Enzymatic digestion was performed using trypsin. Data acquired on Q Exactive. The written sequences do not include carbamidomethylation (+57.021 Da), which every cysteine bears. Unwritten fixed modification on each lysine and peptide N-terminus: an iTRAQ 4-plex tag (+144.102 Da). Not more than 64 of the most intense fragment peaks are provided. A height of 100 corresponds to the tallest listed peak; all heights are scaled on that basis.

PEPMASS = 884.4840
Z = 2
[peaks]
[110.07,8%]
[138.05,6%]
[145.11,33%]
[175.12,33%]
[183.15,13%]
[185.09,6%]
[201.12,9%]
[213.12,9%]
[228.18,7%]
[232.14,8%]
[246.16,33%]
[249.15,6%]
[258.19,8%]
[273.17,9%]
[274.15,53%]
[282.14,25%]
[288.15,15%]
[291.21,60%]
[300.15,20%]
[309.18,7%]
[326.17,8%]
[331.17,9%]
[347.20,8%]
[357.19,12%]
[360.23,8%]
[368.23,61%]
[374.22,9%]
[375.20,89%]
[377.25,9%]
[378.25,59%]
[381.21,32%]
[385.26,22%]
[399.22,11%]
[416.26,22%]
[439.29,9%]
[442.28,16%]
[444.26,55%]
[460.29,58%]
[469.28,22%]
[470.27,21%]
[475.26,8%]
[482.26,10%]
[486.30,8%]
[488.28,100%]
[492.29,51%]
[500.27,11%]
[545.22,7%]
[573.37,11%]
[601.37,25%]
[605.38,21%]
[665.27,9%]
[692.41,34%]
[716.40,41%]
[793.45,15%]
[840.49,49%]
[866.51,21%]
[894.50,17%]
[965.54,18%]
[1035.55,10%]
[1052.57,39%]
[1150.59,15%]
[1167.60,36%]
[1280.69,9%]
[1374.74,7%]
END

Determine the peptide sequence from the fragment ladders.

The precursor at m/z 884.4840 with charge 2+ has a neutral mass of 1766.953 Da.

Series: y; read from: C-terminus; start: water plus a proton (19.018):
y1 291.21: +272.19 = K(+144.10)
y2 378.25: +87.04 = S
y3 492.29: +114.04 = N
y4 605.38: +113.09 = L/I
y5 692.41: +87.03 = S
y6 793.45: +101.04 = T
y7 894.50: +101.05 = T
y8 965.54: +71.04 = A
y9 1052.57: +87.03 = S
y10 1167.60: +115.03 = a gap consistent with D
y11 1280.69: +113.09 = L/I
From the last y ion to the intact peptide (MH+): 487.27 = a stretch of undetermined residues

b ions: N-terminus first, starting mass one proton (1.007):
b1 274.15: +273.14 = E with the terminal +144.10
b2 375.20: +101.05 = T
b3 488.28: +113.08 = L/I
b4 601.37: +113.09 = L/I
b5 716.40: +115.03 = a gap consistent with D

So far the sequence reads ETLL(115.03 Da)SATTSLNSK, with masses in place of the unread parts. I and L are not distinguished.

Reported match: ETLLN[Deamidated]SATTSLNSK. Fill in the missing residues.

- N[Deamidated]: calculated 115.027, observed 115.03
The peptide's calculated mass is 1766.951 Da.

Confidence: 99%
Peak annotations: 145.11 = intact tag, 201.12 = internal-SL, 246.16 = a1, 274.15 = b1, 291.21 = y1, 347.20 = a2, 357.19 = b2-H2O, 360.23 = y2-H2O, 375.20 = b2, 378.25 = y2, 460.29 = a3, 470.27 = b3-H2O, 475.26 = y3-NH3, 488.28 = b3, 492.29 = y3, 573.37 = a4, 601.37 = b4, 605.38 = y4, 692.41 = y5, 716.40 = b5, 793.45 = y6, 894.50 = y7, 965.54 = y8, 1035.55 = y9-NH3, 1052.57 = y9, 1167.60 = y10, 1280.69 = y11